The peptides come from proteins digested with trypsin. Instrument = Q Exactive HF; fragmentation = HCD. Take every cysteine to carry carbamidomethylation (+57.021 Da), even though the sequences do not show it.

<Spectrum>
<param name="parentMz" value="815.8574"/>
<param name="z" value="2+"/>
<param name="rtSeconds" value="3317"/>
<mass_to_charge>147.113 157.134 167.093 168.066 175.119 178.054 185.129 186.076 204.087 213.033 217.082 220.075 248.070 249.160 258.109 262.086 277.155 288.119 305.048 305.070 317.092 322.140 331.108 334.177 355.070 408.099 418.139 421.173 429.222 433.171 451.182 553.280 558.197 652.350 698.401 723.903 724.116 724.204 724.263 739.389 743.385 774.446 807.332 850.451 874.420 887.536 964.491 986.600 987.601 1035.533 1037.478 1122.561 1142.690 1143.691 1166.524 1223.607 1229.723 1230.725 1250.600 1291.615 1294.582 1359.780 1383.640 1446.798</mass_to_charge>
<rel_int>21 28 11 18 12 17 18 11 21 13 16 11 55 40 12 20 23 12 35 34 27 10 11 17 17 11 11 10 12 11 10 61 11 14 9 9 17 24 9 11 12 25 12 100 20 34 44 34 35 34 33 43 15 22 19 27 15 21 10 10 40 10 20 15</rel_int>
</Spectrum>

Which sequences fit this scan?
SCCTSANPTVCFVK 99%

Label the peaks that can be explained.
y(1) = 147.113, a(2) = 220.075, b(2) = 248.070, b(3) = 408.099, y(4) = 553.280, y(5) = 652.350, precursor-NH3 2+ = 807.332, y(7) = 850.451, y(8) = 964.491, y(9) = 1035.533, y(10) = 1122.561, y(11) = 1223.607, y(12) = 1383.640

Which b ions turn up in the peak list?
b2 and b3.

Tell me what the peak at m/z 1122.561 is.
m/z 1122.561 is y(10): the last 10 residues (SANPTVCFVK), charge 1+.

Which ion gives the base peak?
m/z: 850.451 | Ion: y(7) | Description: the last 7 residues (PTVCFVK), charge 1+